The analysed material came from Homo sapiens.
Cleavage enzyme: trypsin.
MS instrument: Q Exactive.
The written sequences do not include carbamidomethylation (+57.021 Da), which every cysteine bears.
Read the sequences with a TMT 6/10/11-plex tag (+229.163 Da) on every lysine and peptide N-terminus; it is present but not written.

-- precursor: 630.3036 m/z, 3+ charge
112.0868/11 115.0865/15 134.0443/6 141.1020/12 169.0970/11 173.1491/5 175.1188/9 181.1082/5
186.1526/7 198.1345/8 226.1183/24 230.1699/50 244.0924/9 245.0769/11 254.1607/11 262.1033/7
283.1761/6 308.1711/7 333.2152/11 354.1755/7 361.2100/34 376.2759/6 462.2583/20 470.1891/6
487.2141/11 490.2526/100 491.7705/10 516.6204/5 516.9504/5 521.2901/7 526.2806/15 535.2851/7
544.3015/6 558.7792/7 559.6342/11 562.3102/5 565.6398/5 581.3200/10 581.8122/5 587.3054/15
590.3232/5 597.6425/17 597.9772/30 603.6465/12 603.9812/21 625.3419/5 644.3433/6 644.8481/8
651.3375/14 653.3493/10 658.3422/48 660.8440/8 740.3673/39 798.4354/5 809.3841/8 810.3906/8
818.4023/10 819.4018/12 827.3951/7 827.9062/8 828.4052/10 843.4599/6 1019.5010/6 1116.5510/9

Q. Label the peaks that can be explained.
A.
* 490.25 = b2
* 230.17 = whole tag
* 658.34 = b4
* 740.37 = y6
* 361.21 = b1
* 597.98 = p-H3PO4(3+)+i
* 226.12 = internal-PQ
* 462.26 = a2
* 597.64 = p-H3PO4(3+)
* 526.28 = b8-H3PO4(2+)
* 587.31 = b3
* 651.34 = y12-H3PO4(2+)
* 141.10 = internal-PA-CO
* 245.08 = y2-NH3
* 487.21 = y4
* 333.22 = a1
* 169.10 = internal-PA
* 112.09 = R-NH3 immonium
* 254.16 = internal-PR
* 491.77 = b7(2+)
* 244.09 = y2-H2O
* 810.39 = y7-H3PO4+i
* 809.38 = y7-H3PO4
* 354.18 = internal-PQQ
* 262.10 = y2
* 470.19 = y4-NH3
* 134.04 = y1

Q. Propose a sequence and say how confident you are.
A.
- MEPAPARS[Phospho]PRPQQD (secure, 99%)

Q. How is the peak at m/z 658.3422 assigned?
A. m/z: 658.3422 | Ion: b4 | Description: the first 4 residues (MEPA), charge 1+

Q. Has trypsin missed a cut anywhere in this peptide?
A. 1 in total, after R7.